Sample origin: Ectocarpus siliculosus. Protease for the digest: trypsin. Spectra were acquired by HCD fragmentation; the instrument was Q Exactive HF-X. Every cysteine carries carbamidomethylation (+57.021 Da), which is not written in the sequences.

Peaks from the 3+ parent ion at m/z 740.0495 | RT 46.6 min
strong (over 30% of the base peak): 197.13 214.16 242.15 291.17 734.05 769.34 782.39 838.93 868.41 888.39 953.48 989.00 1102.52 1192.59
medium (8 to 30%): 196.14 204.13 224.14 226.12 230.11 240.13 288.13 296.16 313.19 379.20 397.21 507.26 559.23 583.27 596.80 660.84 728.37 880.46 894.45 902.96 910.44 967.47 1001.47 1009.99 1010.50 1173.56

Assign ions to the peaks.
[(204.13, "y2+"), (214.16, "a2+"), (224.14, "b2-H2O+"), (226.12, "internal PQ"), (230.11, "internal TQ"), (242.15, "b2+"), (291.17, "y3+"), (296.16, "b3-NH3+"), (313.19, "b3+"), (397.21, "b4-NH3+"), (583.27, "y5+"), (596.80, "y11++"), (734.05, "parent-H2O+++"), (769.34, "y7+"), (782.39, "y14++"), (838.93, "y15++"), (868.41, "y8+"), (880.46, "b8-H2O+"), (894.45, "y16-NH3++"), (902.96, "y16++"), (953.48, "y17++"), (967.47, "y9+"), (989.00, "y18++"), (1192.59, "y11+")]

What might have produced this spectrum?
1. QLATQINEKPQVVGEYESGK, 99%

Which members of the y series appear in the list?
y2, y3, y5, y7, y8, y9, y11, y14, y15, y16, y17 and y18.

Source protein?
Flagellar associated protein, transcriptional coactivator-like protein (Esi_0061_0121, D8LR14), residues 92 to 111.